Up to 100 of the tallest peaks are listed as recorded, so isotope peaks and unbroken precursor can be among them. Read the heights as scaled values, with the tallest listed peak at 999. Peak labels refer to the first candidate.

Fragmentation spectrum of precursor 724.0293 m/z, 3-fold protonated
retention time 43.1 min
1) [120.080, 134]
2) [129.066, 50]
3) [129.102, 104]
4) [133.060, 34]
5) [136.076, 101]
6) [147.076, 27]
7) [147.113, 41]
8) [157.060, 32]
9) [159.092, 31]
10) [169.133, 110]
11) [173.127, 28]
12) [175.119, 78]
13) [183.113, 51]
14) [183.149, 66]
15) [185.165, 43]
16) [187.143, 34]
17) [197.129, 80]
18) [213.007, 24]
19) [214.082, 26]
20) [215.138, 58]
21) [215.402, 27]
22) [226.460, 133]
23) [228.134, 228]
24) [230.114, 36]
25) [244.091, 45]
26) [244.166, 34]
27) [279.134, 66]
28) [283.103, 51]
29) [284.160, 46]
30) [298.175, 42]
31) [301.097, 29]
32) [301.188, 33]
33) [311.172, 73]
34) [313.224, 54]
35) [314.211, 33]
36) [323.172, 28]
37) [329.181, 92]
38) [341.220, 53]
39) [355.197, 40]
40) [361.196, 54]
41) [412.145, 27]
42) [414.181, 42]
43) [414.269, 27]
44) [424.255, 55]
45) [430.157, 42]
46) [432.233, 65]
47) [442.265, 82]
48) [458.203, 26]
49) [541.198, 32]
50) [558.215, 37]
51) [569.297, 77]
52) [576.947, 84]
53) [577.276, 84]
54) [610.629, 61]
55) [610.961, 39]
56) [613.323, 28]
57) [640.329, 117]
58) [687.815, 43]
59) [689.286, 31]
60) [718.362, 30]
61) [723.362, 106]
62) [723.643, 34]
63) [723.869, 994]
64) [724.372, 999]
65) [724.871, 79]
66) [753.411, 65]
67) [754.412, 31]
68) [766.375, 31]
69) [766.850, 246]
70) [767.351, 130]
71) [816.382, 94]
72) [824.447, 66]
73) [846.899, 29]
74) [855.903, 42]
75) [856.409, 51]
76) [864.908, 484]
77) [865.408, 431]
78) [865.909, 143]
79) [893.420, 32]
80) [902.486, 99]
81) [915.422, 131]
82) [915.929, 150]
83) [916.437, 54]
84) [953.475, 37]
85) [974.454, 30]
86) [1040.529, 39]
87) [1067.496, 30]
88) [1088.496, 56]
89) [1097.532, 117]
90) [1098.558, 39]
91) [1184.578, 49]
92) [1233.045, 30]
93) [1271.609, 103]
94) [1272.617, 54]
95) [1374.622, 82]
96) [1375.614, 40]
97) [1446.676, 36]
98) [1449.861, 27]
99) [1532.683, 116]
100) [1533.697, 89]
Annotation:
b2 129.066
imm. W 159.092
int(PV-28) 169.133
y1 175.119
int(IT-28) 187.143
int(PV) 197.129
int(IT) 215.138
b3 228.134
int(PVS) 284.160
int(TPV) 298.175
a4 313.224
b4 341.220
int(PVSA) 355.197
y2 361.196
a5 414.269
b5-18 424.255
y3 432.233
b5 442.265
int(PVSAC) 458.203
y4 569.297
y5 640.329
y13(2+) 687.815
p-17(3+) 718.362
y6 753.411
y6 13C 754.412
y15(2+) 766.850
y15(2+) 13C 767.351
y16(2+) 816.382
y7 824.447
y17-18(2+) 855.903
y17-18(2+) 13C 856.409
y17(2+) 864.908
y17(2+) 13C 865.408
y17(2+) 13C2 865.909
y18(2+) 915.422
y18(2+) 13C 915.929
y18(2+) 13C2 916.437
y9 1040.529
y10 1097.532
y11 1184.578
y12 1271.609
y12 13C 1272.617
y13 1374.622
y13 13C 1375.614
y15 1532.683
y15 13C 1533.697
Peptide: AGVITPVSACSSGSEAIAHAWR [confident]
Modified residues: none; Chemical formula: C93H148N28O30S; Calculated mass: 2169.0637 Da; Explained intensity: 48%

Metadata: Experimental condition: organism: Mycobacterium smegmatis; material: cell lysate immunoprecipitate; treatment: anti-FLAG pull-down; time: 12 h growth. Proteolysis: trypsin. MS instrument: orbitrap | fragmentation: HCD.